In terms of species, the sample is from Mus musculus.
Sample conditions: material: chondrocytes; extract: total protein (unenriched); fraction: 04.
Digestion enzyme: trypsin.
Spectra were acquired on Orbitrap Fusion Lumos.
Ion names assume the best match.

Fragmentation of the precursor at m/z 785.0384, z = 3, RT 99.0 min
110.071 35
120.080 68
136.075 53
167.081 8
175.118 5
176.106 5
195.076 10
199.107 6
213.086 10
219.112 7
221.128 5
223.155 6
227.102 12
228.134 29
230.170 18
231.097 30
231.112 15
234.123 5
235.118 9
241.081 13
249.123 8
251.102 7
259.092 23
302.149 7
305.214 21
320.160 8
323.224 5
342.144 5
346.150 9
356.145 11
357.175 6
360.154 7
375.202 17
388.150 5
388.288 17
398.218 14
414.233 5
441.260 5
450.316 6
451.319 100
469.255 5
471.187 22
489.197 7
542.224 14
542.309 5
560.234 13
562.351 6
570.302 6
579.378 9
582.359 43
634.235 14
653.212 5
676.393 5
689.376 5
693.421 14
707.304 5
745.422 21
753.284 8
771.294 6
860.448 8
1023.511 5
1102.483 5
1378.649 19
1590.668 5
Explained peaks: 451.32 y1, 582.36 y2, 745.42 y3, 860.45 y4, 1023.51 y5, 1378.65 y8, 259.09 b2, 241.08 b2-H2O, 388.15 b3-H2O, 489.20 b4-H2O, 560.23 b5-H2O, 707.30 b6-H2O, 1590.67 b13-H2O, 231.10 a2, 199.11 int. PE-CO, 219.11 int. AF, 221.13 int. FT-CO, 227.10 int. PE, 231.11 int. FT-H2O, 235.12 int. HP, 249.12 int. FT, 302.15 int. FTA-H2O, 320.16 int. FTA, 356.15 int. PEE, 398.22 int. FLH, 469.26 int. AFLH, 634.24 int. PEEYD, 110.07 imm. H, 120.08 imm. F, 136.08 imm. Y, 305.21 intact tag
Best hit: EEFTAFLHPEEYDYMK[+304.2071] - probable
Mods: a TMTpro tag on K16
Molecular formula: C103[13C]7H154N20[15N]2O33S
Theoretical neutral mass: 2352.0945 Da
Error: -0.5 ppm
Explained intensity: 67%
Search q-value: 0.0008
Species: Mus musculus
Neutral mass: 2352.093 Da
Order not fixed by the main ion series: F3-H8, P9-E11